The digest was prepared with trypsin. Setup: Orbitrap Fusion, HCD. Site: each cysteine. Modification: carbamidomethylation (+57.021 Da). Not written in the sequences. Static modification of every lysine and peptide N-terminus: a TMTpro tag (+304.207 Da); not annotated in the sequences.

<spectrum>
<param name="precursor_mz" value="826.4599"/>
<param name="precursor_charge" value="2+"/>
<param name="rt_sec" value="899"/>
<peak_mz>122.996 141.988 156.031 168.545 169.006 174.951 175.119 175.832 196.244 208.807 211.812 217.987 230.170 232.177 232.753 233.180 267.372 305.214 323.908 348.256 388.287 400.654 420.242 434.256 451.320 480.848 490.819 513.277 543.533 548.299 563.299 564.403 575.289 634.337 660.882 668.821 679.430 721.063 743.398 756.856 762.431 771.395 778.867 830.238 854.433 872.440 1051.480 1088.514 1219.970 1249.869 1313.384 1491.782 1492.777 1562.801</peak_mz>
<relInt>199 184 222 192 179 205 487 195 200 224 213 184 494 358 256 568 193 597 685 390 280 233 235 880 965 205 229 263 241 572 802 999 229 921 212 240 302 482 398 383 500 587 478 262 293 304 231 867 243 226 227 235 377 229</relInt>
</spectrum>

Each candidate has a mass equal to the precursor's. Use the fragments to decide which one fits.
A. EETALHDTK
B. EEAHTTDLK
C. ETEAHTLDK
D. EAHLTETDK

EEAHTTDLK (B).

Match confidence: 0.99
Fragment matches: whole tag (305.214) | b1 (434.256) | y1 (451.320) | b2 (563.299) | y2 (564.403) | b3 (634.337) | y3 (679.430) | a4 (743.398) | b4 (771.395) | b5-H2O (854.433) | b5 (872.440) | b7 (1088.514)